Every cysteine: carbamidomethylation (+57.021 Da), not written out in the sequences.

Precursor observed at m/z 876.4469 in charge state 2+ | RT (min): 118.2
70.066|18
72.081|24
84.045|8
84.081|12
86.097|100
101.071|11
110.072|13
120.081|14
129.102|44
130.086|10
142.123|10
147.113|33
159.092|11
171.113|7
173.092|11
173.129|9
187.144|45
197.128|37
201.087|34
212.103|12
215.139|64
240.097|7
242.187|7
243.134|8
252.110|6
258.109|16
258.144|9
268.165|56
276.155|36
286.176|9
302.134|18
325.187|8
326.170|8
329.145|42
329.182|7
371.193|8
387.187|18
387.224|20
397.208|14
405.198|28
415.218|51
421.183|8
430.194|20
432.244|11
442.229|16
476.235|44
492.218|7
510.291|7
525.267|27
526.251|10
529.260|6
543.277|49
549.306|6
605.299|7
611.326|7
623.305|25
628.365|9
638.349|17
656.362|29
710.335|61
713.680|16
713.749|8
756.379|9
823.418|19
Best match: LTAEQLSWLSFAEEK, firm, 99%
PTMs: none
Monoisotopic mass: 1750.8778 Da
Cleavages seen: 12 of 14
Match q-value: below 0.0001
Interpreted peaks: 86.097 (imm(L/I)), 215.139 (b2), 710.335 (y6), 268.165 (b3-H2O), 415.218 (b4), 543.277 (b5), 187.144 (a2), 476.235 (y4), 129.102 (y1-H2O), 329.145 (int. AEQ), 197.128 (b2-H2O), 276.155 (y2), 201.087 (int. AE), 147.113 (y1), 656.362 (b6), 405.198 (y3), 525.267 (b5-H2O), 623.305 (y5), 387.224 (a4), 430.194 (int. TAEQ), 823.418 (y7), 387.187 (y3-H2O), 302.134 (int. TAE), 638.349 (b6-H2O), 258.109 (int. EQ), 442.229 (int. AEQL), 397.208 (b4-H2O), 120.081 (imm(F)), 84.081 (imm(K-NH3)), 173.092 (int. TA), 101.071 (imm(Q)), 159.092 (imm(W)), 526.251 (b5-NH3), 130.086 (y1-NH3), 258.144 (y2-H2O), 286.176 (b3), 628.365 (a6), 371.193 (int. EQL), 84.045 (imm(E-H2O)), 240.097 (int. EQ-H2O), 329.182 (int. QLS), 605.299 (y5-H2O)

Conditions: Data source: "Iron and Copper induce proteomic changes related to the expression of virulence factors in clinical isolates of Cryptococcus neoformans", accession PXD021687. Sample source (organism): Cryptococcus neoformans VNI. Experimental condition: strain: clinical isolate 2807 (VNI); material: cytoplasmic protein extract of yeast cells; medium: minimal medium. For digestion, trypsin was used. The spectra were recorded on Q Exactive HF.